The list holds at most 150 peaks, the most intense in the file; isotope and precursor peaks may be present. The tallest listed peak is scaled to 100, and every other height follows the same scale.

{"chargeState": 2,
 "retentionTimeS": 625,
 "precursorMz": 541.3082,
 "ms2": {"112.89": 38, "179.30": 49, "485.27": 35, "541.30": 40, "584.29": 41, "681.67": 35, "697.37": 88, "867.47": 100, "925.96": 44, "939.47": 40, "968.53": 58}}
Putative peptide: ITGILQGHSR
Match probability: 0.90
PTMs: none
Theoretical neutral mass: 1080.6040 Da
Precursor error: -2.0 ppm
Explained intensity: 51%
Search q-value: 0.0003
Taxon: Eubacterium maltosivorans
Residues the ladder does not order: G3-I4, Q6-R10
Peak identities: y8 at 867.47 | y6 at 697.37 | y9 at 968.53 | y5 at 584.29

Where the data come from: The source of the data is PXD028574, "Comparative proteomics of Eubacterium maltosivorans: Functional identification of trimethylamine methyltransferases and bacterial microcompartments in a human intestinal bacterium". Taxonomy: Eubacterium maltosivorans. The protein sample was treated with trypsin for digestion. Instrument: Orbitrap Exploris 480 (fragmentation by HCD).